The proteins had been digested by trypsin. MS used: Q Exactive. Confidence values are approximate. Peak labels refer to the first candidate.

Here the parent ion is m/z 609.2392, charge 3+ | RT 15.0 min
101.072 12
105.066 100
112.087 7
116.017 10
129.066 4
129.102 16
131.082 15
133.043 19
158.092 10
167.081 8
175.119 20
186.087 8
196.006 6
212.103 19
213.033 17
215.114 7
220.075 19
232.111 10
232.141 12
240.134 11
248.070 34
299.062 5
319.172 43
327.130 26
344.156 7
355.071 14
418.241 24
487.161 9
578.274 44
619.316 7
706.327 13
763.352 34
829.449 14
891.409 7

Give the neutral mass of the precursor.
First m/z − 1.00728, then × 3: 1824.696 Da.

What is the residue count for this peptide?
The peptide has 16 residues.

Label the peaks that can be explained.
| m/z | ion |
|---|---|
| 101.072 | Q immonium |
| 112.087 | R-NH3 immonium |
| 133.043 | C(cam) immonium |
| 158.092 | y1-NH3 |
| 175.119 | y1 |
| 186.087 | internal-QG |
| 212.103 | internal-PN |
| 215.114 | y2-NH3 |
| 220.075 | a2 |
| 232.141 | y2 |
| 248.070 | b2 |
| 319.172 | y3 |
| 327.130 | internal-PND |
| 418.241 | y4 |
| 487.161 | internal-C(cam)PND |
| 578.274 | y5 |
| 706.327 | y6 |
| 763.352 | y7 |
| 891.409 | y8 |

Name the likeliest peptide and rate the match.
SC(cam)PNDC(cam)SNQGQC(cam)VSGR
Probability correct: 99%

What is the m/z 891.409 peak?
m/z 891.409 is identified as y8, representing the last 8 residues (QGQCVSGR), charge 1+.